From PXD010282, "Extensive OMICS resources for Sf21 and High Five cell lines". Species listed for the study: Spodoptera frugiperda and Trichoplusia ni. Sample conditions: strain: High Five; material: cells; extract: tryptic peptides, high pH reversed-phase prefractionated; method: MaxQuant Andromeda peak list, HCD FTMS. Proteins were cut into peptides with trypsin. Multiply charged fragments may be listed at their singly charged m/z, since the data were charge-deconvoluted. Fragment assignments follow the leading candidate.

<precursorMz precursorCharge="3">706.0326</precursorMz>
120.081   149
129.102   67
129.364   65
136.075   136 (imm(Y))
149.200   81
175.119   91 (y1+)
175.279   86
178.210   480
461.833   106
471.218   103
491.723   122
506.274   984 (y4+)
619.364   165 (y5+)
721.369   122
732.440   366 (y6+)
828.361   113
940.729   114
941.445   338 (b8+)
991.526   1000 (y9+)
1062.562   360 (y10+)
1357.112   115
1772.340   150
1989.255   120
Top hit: LNGHDIYQLAGSDIIPYAR, 0.90
Modifications: none
Chemical formula: C95H146N26O29
Calculated monoisotopic mass: 2115.0749 Da
Bonds covered: 7 of 18
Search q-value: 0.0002
Species: Trichoplusia ni
Order not shown by the fragments: L1-Q8, G11-D13, P16-A18